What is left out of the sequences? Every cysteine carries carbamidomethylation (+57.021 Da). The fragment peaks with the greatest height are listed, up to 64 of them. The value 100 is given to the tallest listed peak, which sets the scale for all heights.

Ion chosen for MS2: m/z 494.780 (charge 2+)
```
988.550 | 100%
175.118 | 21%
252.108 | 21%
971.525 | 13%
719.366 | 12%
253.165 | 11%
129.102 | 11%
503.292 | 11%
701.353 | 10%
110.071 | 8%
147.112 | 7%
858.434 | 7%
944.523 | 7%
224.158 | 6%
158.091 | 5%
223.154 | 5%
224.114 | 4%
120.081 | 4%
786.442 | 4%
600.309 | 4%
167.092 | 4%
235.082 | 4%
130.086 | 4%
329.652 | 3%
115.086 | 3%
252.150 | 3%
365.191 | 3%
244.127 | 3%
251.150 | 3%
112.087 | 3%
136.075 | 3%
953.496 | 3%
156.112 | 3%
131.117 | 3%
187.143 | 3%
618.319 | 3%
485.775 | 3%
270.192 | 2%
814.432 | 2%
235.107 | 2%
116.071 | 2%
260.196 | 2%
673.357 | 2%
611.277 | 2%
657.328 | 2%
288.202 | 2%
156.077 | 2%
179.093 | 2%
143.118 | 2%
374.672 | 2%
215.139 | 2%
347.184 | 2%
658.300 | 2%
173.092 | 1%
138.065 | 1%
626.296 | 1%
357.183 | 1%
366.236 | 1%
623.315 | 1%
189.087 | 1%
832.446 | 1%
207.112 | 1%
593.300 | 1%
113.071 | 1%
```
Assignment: none found
Measured neutral mass: 987.545 Da

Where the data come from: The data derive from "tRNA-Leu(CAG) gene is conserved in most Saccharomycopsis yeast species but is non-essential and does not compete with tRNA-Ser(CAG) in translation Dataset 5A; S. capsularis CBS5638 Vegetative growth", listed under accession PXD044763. The biological material was derived from Saccharomycopsis capsularis. Sample details: strain: CBS5638; material: cells; time: 3 days (vegetative growth); medium: YPD agar. Proteins were subjected to digestion with trypsin. Data acquired on Q Exactive. These are deconvoluted peaks, so an ion of higher charge, the precursor included, can appear at its 1+ m/z.